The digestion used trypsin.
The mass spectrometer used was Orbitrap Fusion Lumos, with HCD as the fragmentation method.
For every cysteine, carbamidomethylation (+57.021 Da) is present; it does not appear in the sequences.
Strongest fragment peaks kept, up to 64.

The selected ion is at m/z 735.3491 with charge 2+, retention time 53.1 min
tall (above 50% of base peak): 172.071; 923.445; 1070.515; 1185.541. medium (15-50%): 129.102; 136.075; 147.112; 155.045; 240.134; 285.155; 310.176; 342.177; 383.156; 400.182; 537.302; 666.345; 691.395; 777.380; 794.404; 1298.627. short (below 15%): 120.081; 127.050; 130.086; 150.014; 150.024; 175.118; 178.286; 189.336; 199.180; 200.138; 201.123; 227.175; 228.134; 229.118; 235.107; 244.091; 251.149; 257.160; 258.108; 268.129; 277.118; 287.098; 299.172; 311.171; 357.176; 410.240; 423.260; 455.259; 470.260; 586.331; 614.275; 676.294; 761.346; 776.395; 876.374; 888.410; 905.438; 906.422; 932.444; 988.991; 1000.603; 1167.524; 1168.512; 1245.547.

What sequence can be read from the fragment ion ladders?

At charge 2+, a precursor m/z of 735.3491 gives a neutral mass of 1468.684 Da.

For the y series, read from the C-terminus and start from water plus a proton (19.018):
y1 147.112: +128.094 = K
y2 310.176: +163.064 = Y
y3 423.260: +113.084 = L/I
y4 537.302: +114.042 = N
y5 666.345: +129.043 = E
y6 794.404: +128.059 = Q
y7 923.445: +129.041 = E
y8 1070.515: +147.070 = F
y9 1185.541: +115.026 = D
y10 1298.627: +113.086 = L/I
Gap between the last y ion and the whole peptide (MH+): 171.06 = a gap that fits G + N (order open)

Reading from the N-terminal end, the b series starts at a proton (1.007):
b2 172.071: +171.064 = a gap that fits G + N (order open)
b3 285.155: +113.084 = L/I
b4 400.182: +115.027 = D
b6 676.294: +276.112 = a gap that fits E + F (order open)

That gives [171.064 Da]LDFEQENLYK; these steps do not settle the rest. I and L are not distinguished.

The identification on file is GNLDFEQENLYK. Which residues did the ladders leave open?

171.064: GN, 171.064 by calculation
Whole peptide: calculated 1468.683 Da, measured 1468.684.

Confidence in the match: 0.99
Ions assigned:
m/z 120.081: immonium F
m/z 129.102: y_1-18
m/z 130.086: y_1-17
m/z 136.075: immonium Y
m/z 147.112: y_1
m/z 155.045: b_2-17
m/z 172.071: b_2
m/z 200.138: int. NL-28
m/z 201.123: int. LD-28
m/z 228.134: int. NL
m/z 229.118: int. LD
m/z 244.091: int. EN
m/z 257.160: a_3
m/z 258.108: int. EQ
m/z 268.129: b_3-17
m/z 277.118: int. FE
m/z 285.155: b_3
m/z 310.176: y_2
m/z 357.176: int. ENL
m/z 383.156: b_4-17
m/z 400.182: b_4
m/z 423.260: y_3
m/z 537.302: y_4
m/z 666.345: y_5
m/z 676.294: b_6
m/z 776.395: y_6-18
m/z 777.380: y_6-17
m/z 794.404: y_6
m/z 905.438: y_7-18
m/z 906.422: y_7-17
m/z 923.445: y_7
m/z 1070.515: y_8
m/z 1167.524: y_9-18
m/z 1168.512: y_9-17
m/z 1185.541: y_9
m/z 1298.627: y_10